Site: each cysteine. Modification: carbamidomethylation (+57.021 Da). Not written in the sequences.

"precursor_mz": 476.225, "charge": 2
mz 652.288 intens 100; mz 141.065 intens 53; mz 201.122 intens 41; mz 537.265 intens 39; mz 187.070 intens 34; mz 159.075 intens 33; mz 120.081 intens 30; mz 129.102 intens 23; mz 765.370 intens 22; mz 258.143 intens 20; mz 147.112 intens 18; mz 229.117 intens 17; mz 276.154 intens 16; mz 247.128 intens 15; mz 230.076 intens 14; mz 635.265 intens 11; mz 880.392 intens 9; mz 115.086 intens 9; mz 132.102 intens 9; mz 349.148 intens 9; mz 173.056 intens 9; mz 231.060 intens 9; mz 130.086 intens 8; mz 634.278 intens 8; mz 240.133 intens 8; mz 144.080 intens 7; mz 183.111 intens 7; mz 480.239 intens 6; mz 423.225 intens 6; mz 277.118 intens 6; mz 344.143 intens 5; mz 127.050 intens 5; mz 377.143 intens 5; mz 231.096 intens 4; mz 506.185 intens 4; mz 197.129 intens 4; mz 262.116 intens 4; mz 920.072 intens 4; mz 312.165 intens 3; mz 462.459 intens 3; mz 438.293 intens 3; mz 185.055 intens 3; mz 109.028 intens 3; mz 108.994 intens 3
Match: ADLN(deam)GGFEK (confident)
PTMs: deamidation on N4; Monoisotopic mass: 950.4345 Da; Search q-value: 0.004; Protein match: Fatty acid synthase subunit alpha (DASC09_027220, A0AAV5QKT0); Precursor neutral mass: 950.435 Da; Residues whose order the peaks leave open: none
Ions assigned:
147.11 → y1
276.15 → y2
423.23 → y3
480.24 → y4
537.27 → y5
652.29 → y6
765.37 → y7
880.39 → y8
187.07 → b2
129.10 → y1-H2O
130.09 → y1-NH3
258.14 → y2-H2O
634.28 → y6-H2O
635.27 → y6-NH3
159.08 → a2
173.06 → int(N(deam)G)
201.12 → int(DL-CO)
229.12 → int(DL)
230.08 → int(N(deam)GG)
262.12 → int(GGF)
277.12 → int(FE)
344.14 → int(DLN(deam))
377.14 → int(N(deam)GGF)
120.08 → imm. F

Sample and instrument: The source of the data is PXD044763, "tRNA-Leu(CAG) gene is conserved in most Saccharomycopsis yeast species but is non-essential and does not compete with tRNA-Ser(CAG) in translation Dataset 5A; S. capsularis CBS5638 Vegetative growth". Source species: Saccharomycopsis capsularis. The sample: strain: CBS5638; material: cells; time: 3 days (vegetative growth); medium: YPD agar. Enzymatic digestion was performed using trypsin. Acquired on Q Exactive. The software merged each recognised isotope cluster into one peak at charge 1.